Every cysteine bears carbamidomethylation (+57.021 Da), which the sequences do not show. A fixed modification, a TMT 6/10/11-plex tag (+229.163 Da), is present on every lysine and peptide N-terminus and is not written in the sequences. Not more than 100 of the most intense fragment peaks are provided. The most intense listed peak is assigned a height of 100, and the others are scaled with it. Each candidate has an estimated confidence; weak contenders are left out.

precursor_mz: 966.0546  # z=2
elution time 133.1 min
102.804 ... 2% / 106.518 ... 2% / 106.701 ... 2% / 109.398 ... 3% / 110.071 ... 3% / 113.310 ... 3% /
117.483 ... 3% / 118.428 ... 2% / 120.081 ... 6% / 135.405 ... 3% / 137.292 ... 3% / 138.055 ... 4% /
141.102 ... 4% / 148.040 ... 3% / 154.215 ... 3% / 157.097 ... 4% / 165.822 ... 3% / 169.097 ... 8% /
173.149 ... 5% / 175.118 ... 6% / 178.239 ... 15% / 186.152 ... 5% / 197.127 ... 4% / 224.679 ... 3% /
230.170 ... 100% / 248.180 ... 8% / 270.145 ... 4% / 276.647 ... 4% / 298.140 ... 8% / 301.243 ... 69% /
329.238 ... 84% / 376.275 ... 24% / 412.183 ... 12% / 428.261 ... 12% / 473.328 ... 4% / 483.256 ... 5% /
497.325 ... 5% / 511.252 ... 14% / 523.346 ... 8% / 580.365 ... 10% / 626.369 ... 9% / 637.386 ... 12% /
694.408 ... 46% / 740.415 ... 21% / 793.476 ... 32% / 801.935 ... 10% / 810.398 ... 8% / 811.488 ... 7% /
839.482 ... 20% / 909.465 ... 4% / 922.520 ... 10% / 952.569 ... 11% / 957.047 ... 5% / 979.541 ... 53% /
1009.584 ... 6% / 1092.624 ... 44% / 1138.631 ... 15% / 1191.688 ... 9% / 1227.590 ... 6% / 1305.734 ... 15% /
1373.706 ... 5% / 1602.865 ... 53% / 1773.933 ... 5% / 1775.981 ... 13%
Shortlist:
1) VPAENVLGEVGGGFK | 0.99
PTMs: only the fixed ones
Molecular formula: C82[13C]8H145N19[15N]2O25
Calculated mass: 1930.0930 Da
Error: +0.9 ppm
Share of listed intensity explained: 82%
Backbone bonds with an ion: 13 of 14
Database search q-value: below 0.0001
Source protein: Very long-chain specific acyl-CoA dehydrogenase, mitochondrial (ACADVL, A0ABI7XNW4)
Organism: Felis catus
Order not shown by the fragments: P2-A3
Annotated peaks: {"y1": 376.275, "y2": 523.346, "y3": 580.365, "y4": 637.386, "y5": 694.408, "y6": 793.476, "y7": 922.520, "y8": 979.541, "y9": 1092.624, "y10": 1191.688, "y11": 1305.734, "y14": 1602.865, "y14++": 801.935, "b1": 329.238, "b3": 497.325, "b4": 626.369, "b5": 740.415, "b6": 839.482, "b7": 952.569, "b8": 1009.584, "b9": 1138.631, "a1": 301.243, "a6": 811.488, "parent-H2O++": 957.047, "internal PA-CO": 141.102, "internal VG": 157.097, "internal PA": 169.097, "internal PAE": 298.140, "internal PAEN": 412.183, "internal PAENV": 511.252, "imm F": 120.081, "cleaved tag": 230.170}

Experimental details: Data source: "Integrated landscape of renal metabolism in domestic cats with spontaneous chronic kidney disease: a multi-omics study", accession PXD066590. The sample comes from Felis catus. Cleaved with trypsin. Source instrument: Orbitrap Fusion Lumos.